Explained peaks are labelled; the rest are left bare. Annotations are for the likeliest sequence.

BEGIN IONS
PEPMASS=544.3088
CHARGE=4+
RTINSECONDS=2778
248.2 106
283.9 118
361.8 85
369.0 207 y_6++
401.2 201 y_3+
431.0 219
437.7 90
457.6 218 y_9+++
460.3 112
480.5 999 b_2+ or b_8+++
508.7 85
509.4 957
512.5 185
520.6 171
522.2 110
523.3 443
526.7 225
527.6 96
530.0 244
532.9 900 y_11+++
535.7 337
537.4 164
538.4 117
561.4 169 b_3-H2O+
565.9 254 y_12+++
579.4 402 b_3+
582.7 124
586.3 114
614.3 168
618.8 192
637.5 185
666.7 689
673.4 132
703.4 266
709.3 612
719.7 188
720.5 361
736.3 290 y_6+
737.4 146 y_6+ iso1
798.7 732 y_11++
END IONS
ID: [TMT6plex]-LHVPEK[TMT6plex]FEPTHPER, 98%
Matched intensity: 40%
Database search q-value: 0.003
Protein's organism: Homo sapiens
Neutral mass: 2173.206 Da

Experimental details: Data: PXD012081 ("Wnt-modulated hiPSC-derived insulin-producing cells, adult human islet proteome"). The biological material was derived from Homo sapiens. Recorded for this sample: run type: fraction series; material: hiPSC-derived pancreatic endocrine cells and adult pancreatic islets (mixed in TMT pool); extract: basic pH reversed-phase peptide fraction. Protease used: trypsin. Spectra from Orbitrap Fusion, fragmentation method CID. Fragment masses are of low resolution, good to about 0.5 m/z.